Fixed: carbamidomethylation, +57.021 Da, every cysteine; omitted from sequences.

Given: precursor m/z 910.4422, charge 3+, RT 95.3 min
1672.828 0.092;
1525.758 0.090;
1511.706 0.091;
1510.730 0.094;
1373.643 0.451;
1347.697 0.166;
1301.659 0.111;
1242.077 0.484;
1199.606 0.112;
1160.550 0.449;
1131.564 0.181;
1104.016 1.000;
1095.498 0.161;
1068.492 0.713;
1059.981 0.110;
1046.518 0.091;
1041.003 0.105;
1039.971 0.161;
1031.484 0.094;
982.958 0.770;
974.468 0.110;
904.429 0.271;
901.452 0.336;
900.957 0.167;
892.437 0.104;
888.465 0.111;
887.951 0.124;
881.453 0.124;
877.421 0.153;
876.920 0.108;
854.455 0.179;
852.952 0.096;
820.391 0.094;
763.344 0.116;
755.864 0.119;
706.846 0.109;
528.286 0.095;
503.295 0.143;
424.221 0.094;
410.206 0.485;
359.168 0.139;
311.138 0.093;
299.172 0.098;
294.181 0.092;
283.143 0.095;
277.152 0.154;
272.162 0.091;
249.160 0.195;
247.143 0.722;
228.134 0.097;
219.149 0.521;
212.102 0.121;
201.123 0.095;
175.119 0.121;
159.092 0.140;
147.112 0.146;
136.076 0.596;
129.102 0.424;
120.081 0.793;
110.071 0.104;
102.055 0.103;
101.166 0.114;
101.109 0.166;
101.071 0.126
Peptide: VFYLAGNPDIEHPETMQQQQQQK [90%]
Theoretical neutral mass: 2728.2915 Da; Precursor error: +4.9 ppm; Share of listed intensity explained: 69%; Bond coverage: 10 of 22; Residues whose order the peaks leave open: V1-F2, P8-D9, I10-E11, P13-Q22
Matched peaks:
1672.828 0.092 ?;
1525.758 0.090 ?;
1511.706 0.091 ?;
1510.730 0.094 ?;
1373.643 0.451 y11;
1347.697 0.166 ?;
1301.659 0.111 ?;
1242.077 0.484 y21^2+;
1199.606 0.112 ?;
1160.550 0.449 y20^2+;
1131.564 0.181 ?;
1104.016 1.000 y19^2+;
1095.498 0.161 y19-17^2+;
1068.492 0.713 y18^2+;
1059.981 0.110 y18-17^2+;
1046.518 0.091 ?;
1041.003 0.105 ?;
1039.971 0.161 y17^2+;
1031.484 0.094 ?;
982.958 0.770 y16^2+;
974.468 0.110 ?;
904.429 0.271 parent-18^3+;
901.452 0.336 ?;
900.957 0.167 ?;
892.437 0.104 ?;
888.465 0.111 ?;
887.951 0.124 ?;
881.453 0.124 ?;
877.421 0.153 y14^2+ isotope;
876.920 0.108 y14^2+;
854.455 0.179 ?;
852.952 0.096 ?;
820.391 0.094 ?;
763.344 0.116 ?;
755.864 0.119 y12^2+;
706.846 0.109 ?;
528.286 0.095 ?;
503.295 0.143 ?;
424.221 0.094 FYL internal;
410.206 0.485 b3;
359.168 0.139 ?;
311.138 0.093 FY internal;
299.172 0.098 ?;
294.181 0.092 ?;
283.143 0.095 FY-28 internal;
277.152 0.154 YL internal;
272.162 0.091 ?;
249.160 0.195 YL-28 internal;
247.143 0.722 b2;
228.134 0.097 ?;
219.149 0.521 a2;
212.102 0.121 NP internal;
201.123 0.095 ?;
175.119 0.121 ?;
159.092 0.140 ?;
147.112 0.146 y1;
136.076 0.596 immonium Y;
129.102 0.424 y1-18;
120.081 0.793 immonium F;
110.071 0.104 immonium H;
102.055 0.103 immonium E;
101.166 0.114 ?;
101.109 0.166 ?;
101.071 0.126 immonium Q

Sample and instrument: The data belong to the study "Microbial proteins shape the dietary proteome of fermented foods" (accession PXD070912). Conditions of this sample: material: tempeh; extract: SDS lysate, S-Trap tryptic peptides. enzyme=trypsin. Run on Orbitrap Exploris 480, fragmented with HCD.